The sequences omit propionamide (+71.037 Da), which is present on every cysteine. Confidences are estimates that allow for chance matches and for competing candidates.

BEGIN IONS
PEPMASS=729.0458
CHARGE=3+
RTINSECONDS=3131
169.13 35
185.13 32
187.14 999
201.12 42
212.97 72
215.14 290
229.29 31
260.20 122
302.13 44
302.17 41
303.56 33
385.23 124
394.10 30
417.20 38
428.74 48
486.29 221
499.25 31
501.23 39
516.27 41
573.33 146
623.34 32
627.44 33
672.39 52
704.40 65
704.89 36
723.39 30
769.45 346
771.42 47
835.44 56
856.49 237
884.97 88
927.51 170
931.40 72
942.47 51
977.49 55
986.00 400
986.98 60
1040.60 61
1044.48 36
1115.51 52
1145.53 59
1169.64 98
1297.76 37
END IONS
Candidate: TLSDVEDQKELASPVSPELK, probability 99%
Mods: none
Formula: C94H157N23O36
Calculated monoisotopic mass: 2184.1162 Da
Explained intensity: 86%
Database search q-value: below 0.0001
Species: Bos taurus
Fragment ions: y(2) (260.20), y(4) (486.29), y(5) (573.33), y(6) (672.39), y(7) (769.45), y(7)^2+ (385.23), y(8) (856.49), y(8)^2+ (428.74), y(9) (927.51), y(10) (1040.60), y(11) (1169.64), y(15)^2+ (835.44), y(16)^2+ (884.97), y(18)^2+ (986.00), b(2) (215.14), b(3) (302.17), b(4) (417.20), b(5) (516.27), b(10) (1145.53), y(13)-H2O^2+ (704.40), y(13)-NH3^2+ (704.89), y(18)-NH3^2+ (977.49), a(2) (187.14), int(LA) (185.13), int(LS) (201.12), int(SDV) (302.13), int(EDQK) (501.23), int(PVSPEL) (623.34)

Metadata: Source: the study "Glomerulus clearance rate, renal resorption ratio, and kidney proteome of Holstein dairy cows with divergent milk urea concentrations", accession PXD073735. Organism(s): Bos taurus. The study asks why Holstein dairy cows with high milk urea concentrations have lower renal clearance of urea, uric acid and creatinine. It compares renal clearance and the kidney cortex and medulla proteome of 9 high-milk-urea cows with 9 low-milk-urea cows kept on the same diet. Experimental condition: strain: German Holstein; material: kidney cortex and medulla; medium: total mixed ration, 15% crude protein. Peptides were generated by digestion with trypsin. Acquisition instrument: Q Exactive HF.